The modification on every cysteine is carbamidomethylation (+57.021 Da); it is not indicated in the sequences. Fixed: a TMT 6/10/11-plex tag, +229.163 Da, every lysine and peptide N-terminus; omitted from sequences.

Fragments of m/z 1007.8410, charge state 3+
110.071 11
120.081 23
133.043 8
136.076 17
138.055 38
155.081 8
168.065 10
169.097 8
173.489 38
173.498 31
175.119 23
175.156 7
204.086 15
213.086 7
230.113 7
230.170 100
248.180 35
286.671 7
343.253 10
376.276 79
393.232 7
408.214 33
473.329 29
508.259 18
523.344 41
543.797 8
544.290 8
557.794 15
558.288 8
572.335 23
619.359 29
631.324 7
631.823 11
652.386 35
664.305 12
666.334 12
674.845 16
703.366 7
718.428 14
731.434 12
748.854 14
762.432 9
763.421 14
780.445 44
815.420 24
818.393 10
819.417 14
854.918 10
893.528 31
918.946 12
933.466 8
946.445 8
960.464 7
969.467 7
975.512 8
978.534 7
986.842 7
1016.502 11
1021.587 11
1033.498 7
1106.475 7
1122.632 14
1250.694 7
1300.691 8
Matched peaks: {"376.28": "y1 +K", "523.34": "y2 +F", "652.39": "y3 +E", "780.45": "y4 +Q", "893.53": "y5 +I", "1021.59": "y6 +Q", "1122.63": "y7 +T", "1250.69": "y8 +Q", "572.34": "b3 +RAD", "286.67": "b3^2+", "508.26": "b8^2+", "557.79": "b9^2+ +V", "631.32": "b10^2+ +F", "674.85": "b11^2+ +S", "762.43": "y4-H2O", "763.42": "y4-NH3", "666.33": "b11-NH3^2+", "120.08": "imm F", "230.17": "intact tag"}
Peptide call: RADGANSNVFSM[Oxidation]FEQTQIQEFK
ID confidence: almost certain
Not ruled out: nothing close
Mass error: -1.9 ppm
Share of listed intensity explained: 45%
Cleavages seen: 13 of 21
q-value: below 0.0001
Protein's organism: Sus scrofa
Measured neutral mass: 3020.501 Da
Stretches of unproven order: R1-D3, G4-N8, M12-E14

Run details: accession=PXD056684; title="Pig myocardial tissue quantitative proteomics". The sample under study is from Sus scrofa domesticus. Myocardial proteins were digested with trypsin on 30K filters and labelled with TMT10plex. Peptides were separated on a 50 cm C18 nano-column with a 300 min gradient and analysed on an Orbitrap Fusion by DDA with HCD fragmentation. Recorded for this sample: strain: Large White; material: myocardial tissue. The protease here was trypsin. Instrument: Orbitrap Fusion, HCD.